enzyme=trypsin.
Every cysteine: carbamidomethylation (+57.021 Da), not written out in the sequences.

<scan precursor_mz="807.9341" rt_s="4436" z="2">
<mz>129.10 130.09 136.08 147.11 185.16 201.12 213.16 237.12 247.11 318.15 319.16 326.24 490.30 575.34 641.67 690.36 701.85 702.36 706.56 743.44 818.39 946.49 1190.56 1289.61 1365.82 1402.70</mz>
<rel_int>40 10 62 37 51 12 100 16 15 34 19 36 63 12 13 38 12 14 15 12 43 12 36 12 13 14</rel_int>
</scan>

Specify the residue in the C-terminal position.
Lysine (K)

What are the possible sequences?
IVIVDEKGEVVDGDK 0.99

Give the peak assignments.
129.10 y1-H2O, 130.09 y1-NH3, 147.11 y1, 185.16 a2, 213.16 b2, 319.16 y3, 326.24 b3, 701.85 y13(2+), 702.36 y13(2+) M+1, 818.39 y8, 946.49 y9, 1190.56 y11, 1289.61 y12, 1402.70 y13

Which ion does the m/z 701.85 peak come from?
Identity of m/z 701.85: y13(2+) - the last 13 residues (IVDEKGEVVDGDK), charge 2+.

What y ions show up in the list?
y1, y3, y8, y9, y11, y12 and y13.